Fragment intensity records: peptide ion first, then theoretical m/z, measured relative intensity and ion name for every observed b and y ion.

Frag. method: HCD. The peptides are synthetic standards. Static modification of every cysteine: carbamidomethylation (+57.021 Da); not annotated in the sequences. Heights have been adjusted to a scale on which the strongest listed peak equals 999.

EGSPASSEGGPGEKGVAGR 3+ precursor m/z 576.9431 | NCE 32
175.119 40 y1+
187.071 21 b2+
232.140 42 y2+
274.103 390 b3+
294.185 17 y6++
303.178 87 y3+
402.246 25 y4+
435.743 80 y9++
442.193 41 b5+
459.267 221 y5+
464.254 94 y10++
492.765 441 y11++
529.225 43 b6+
557.286 281 y12++
587.362 112 y6+
600.802 999 y13++
644.318 775 y14++
679.837 496 y15++
716.405 26 y7+
728.363 546 y16++
773.426 43 y8+
870.479 166 y9+
927.501 75 y10+
984.522 206 y11+
1113.565 55 y12+
1200.597 91 y13+

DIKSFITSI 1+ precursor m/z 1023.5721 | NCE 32
219.134 102 y2+
229.118 139 b2+
320.182 154 y3+
357.213 443 b3+
433.266 41 y4+
444.245 999 b4+
580.334 57 y5+
591.314 924 b5+
704.398 935 b6+
795.461 447 y7+
805.445 315 b7+
892.477 204 b8+
908.545 111 y8+

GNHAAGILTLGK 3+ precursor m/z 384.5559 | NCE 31
147.113 198 y1+
159.113 31 y3++
204.134 999 y2+
209.637 42 y4++
266.179 55 y5++
309.131 210 b3+
317.218 619 y3+
380.168 231 b4+
418.266 978 y4+
451.205 157 b5+
508.226 853 b6+
531.350 538 y5+
621.310 586 b7+
734.394 31 b8+

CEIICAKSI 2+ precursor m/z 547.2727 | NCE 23
132.102 147 y1+
219.134 442 y2+
290.081 999 b2+
347.229 235 y3+
403.165 758 b3+
418.266 123 y4+
438.209 136 b7++
481.725 420 b8++
516.249 142 b4+
578.297 660 y5+
691.381 795 y6+
747.316 239 b6+
804.465 775 y7+
875.411 146 b7+
962.443 104 b8+

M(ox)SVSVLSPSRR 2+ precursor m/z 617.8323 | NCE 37
175.119 999 y1+
235.075 565 b2+
301.672 91 y5++
331.220 38 y2+
334.143 501 b3+
358.214 141 y6++
407.748 146 y7++
421.175 97 b4+
451.264 265 y8++
500.799 317 y9++
515.305 345 y4+
544.315 426 y10++
602.337 440 y5+
715.421 410 y6+
814.489 145 y7+
901.521 373 y8+
1000.590 90 y9+
1060.546 39 b10+
1087.622 36 y10+

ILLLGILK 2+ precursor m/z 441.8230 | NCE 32
147.113 87 y1+
227.175 548 b2+
260.197 304 y2+
328.739 2 y6++
340.259 56 b3+
373.281 47 y3+
385.281 3 y7++
430.302 308 y4+
453.344 3 b4+
510.365 124 b5+
543.386 356 y5+
623.449 15 b6+
656.471 999 y6+
769.555 392 y7+

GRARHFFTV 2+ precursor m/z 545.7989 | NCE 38
110.071 665 imm H
118.086 446 y1+
214.130 377 b2+
219.134 999 y2+
289.667 360 b5++
363.201 527 b6++
436.736 352 b7++
441.268 504 b4+
487.259 446 b8++
650.330 121 y5+
877.468 523 y7+

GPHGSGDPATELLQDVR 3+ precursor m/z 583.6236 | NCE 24
155.081 31 b2+
175.119 116 y1+
259.140 27 y4++
274.187 353 y2+
315.682 87 y5++
353.151 217 b8++
372.224 125 y6++
388.670 304 b9++
389.214 246 y3+
439.194 289 b10++
487.269 177 y8++
503.715 527 b11++
517.273 838 y4+
560.257 457 b12++
571.314 46 y10++
608.242 304 b7+
616.799 137 b13++
630.357 999 y5+
738.342 39 b15++
743.441 475 y6+
776.332 364 b9+
872.484 236 y7+
877.380 98 b10+
973.531 264 y8+
1006.422 248 b11+
1119.506 130 b12+